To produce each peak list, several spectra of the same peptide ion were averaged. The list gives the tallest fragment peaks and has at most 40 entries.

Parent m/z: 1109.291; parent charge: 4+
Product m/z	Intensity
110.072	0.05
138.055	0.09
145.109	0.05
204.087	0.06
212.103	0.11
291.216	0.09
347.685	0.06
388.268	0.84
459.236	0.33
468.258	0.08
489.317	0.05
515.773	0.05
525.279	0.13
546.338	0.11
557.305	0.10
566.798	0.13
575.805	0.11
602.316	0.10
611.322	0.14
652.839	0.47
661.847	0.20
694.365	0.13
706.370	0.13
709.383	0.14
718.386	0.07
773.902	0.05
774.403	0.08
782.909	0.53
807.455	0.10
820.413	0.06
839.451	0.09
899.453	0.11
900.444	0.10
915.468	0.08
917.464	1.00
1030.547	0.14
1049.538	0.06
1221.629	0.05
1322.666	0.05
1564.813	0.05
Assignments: y_1 +K(itraq4) 291.22 | y_2 +P 388.27 | y_3 +T 489.32 | y_4 +G 546.34 | y_5 +C(cam) 706.37 | y_6 +N 820.41 | y_7 +P 917.46 | y_7 2+ 459.24 | y_8 +I 1030.55 | y_8 2+ 515.77 | b_4 557.31 | b_5 +H 694.37 | b_5 2+ 347.69 | b_6 +I 807.46 | b_7 2+ +Q 468.26 | b_8 2+ +N 525.28 | b_9 2+ +T 575.81 | b_10 +A 1221.63 | b_10 2+ 611.32 | b_11 2+ +T 661.85 | b_12 2+ +L 718.39 | b_13 +E 1564.81 | b_13 2+ 782.91 | b_14 2+ +I 839.45 | y_7-H2O 899.45 | y_7-NH3 900.44 | b_9-H2O 2+ 566.80 | b_10-H2O 2+ 602.32 | b_11-H2O 2+ 652.84 | b_12-H2O 2+ 709.38 | b_13-H2O 2+ 773.90 | b_13-NH3 2+ 774.40 | int PN 212.10 | Imm-H 110.07 | tag ion 145.11
Top candidate: (itraq4)-VTPDHIQNTATLEITSPTTES(ph)PHSYTSTAVIPNC(cam)GTPK(itraq4) (30%); else (itraq4)-VTPDHIQNTATLEITS(ph)PTTESPHSYTSTAVIPNC(cam)GTPK(itraq4) (25%); else (itraq4)-VTPDHIQNTATLEITSPTTESPHSY(ph)TSTAVIPNC(cam)GTPK(itraq4) (15%); else (itraq4)-VTPDHIQNTATLEITSPTTESPHS(ph)YTSTAVIPNC(cam)GTPK(itraq4) (10%)

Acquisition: Derived from Mus musculus. Precursors were fragmented using HCD.